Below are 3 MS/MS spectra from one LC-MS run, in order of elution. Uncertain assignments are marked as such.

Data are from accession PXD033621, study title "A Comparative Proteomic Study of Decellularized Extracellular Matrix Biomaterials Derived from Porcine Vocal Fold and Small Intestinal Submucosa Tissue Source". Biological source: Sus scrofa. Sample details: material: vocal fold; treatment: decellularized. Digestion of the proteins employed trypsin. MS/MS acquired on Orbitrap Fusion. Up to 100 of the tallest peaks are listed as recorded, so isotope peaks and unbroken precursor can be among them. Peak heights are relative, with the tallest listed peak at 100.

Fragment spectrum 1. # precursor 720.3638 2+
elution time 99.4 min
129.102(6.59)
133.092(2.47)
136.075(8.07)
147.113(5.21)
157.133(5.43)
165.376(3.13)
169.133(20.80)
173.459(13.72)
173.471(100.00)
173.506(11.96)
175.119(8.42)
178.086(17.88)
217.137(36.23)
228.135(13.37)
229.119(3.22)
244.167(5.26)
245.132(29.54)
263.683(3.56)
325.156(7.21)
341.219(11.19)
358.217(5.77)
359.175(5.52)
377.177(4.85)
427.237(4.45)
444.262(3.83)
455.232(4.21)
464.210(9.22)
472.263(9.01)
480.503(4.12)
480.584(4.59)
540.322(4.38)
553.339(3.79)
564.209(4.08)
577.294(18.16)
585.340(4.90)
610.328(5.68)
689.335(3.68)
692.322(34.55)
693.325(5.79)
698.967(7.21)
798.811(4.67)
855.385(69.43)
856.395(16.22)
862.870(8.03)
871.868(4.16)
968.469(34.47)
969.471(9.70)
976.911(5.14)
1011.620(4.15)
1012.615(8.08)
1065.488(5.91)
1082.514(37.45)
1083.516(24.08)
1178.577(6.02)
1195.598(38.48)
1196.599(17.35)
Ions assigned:
136.075,Y immonium
175.119,y1
217.137,a2
228.135,internal LN
229.119,internal DL
245.132,b2
341.219,internal LNL
358.217,b3
359.175,internal MLN
377.177,y3
444.262,a4
455.232,b4-NH3
464.210,y4
472.263,b4
577.294,y5
585.340,b5
692.322,y6
693.325,y6 M+1
855.385,y7
856.395,y7 M+1
968.469,y8
969.471,y8 M+1
1065.488,y9-NH3
1082.514,y9
1083.516,y9 M+1
1178.577,y10-NH3
1195.598,y10
1196.599,y10 M+1
Proposed peptide: LMLNLYDLSSDR (99%)
Matched intensity: 63%
Backbone bonds with an ion: 9 of 11
From protein: BPI fold containing family B member 1 (BPIFB1, A0A4X1T1S8)
Protein positions: 390-401
Precursor neutral mass: 1438.713 Da

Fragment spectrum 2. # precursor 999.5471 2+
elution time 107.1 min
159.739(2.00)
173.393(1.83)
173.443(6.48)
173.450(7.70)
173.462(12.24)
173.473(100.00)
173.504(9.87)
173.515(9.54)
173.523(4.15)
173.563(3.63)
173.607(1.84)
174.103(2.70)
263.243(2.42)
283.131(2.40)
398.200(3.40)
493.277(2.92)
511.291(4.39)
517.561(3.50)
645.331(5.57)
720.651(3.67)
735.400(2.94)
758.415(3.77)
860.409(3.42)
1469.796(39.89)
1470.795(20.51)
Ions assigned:
398.200,b5-H2O
511.291,b6-H2O
645.331,y6
735.400,y14++
758.415,y7
1469.796,y14
1470.795,y14 M+1
Proposed peptide: LGASSLPSSVDLLLSTQPGR (60%)
Precursor neutral mass: 1997.080 Da

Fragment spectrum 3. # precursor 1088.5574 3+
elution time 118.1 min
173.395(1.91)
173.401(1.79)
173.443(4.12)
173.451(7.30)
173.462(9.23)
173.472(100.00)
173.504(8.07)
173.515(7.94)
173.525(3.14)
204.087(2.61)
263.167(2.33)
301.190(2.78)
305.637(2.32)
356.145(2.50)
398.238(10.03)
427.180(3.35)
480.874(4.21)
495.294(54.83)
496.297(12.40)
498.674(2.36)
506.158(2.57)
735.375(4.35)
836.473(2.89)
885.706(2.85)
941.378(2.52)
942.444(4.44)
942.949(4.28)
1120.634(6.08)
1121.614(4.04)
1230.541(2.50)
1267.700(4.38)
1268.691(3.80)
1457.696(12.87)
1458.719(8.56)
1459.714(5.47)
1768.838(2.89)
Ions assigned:
301.190,y3
356.145,internal PEE
398.238,y4
427.180,internal PEEA
495.294,y5
496.297,y5 M+1
735.375,b6
942.444,b18++
942.949,b18++ M+1
1120.634,y11
1267.700,y12
1457.696,b14
Proposed peptide: SLQYSRPEGPDGGLPEEALFGNLDLLPPPGK (90%)
Matched intensity: 38%
Backbone bonds with an ion: 8 of 30
Precursor neutral mass: 3262.650 Da